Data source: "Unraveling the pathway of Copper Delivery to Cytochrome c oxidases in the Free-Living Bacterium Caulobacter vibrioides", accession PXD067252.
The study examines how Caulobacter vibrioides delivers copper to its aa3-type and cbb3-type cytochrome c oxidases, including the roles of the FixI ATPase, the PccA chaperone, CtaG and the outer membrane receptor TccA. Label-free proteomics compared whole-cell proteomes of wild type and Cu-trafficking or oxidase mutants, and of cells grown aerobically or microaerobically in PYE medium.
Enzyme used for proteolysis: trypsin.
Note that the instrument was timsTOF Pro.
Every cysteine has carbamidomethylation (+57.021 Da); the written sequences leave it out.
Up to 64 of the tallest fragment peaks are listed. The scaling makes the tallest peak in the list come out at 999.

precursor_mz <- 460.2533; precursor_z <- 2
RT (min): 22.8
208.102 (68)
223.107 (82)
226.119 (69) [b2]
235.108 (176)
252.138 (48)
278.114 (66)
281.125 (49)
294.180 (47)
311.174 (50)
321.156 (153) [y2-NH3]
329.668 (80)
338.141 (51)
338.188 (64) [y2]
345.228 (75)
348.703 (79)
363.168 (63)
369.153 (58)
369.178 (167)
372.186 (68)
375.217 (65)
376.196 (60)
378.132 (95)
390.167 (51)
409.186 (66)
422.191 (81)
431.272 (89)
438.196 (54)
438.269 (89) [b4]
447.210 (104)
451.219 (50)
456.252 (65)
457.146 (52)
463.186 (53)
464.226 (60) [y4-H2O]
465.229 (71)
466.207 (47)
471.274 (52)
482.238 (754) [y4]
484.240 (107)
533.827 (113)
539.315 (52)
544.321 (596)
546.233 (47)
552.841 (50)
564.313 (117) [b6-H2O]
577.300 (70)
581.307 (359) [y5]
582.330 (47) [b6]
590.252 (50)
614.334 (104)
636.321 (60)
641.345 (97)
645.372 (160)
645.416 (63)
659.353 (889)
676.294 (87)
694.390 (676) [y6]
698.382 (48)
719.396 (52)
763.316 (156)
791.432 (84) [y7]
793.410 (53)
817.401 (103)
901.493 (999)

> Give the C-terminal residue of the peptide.
R, arginine.

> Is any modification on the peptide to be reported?
No, none to report.

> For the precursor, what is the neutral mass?
Applying (m/z − 1.00728) × 2 yields 918.492 Da.

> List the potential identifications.
QPLVGSYR (confident)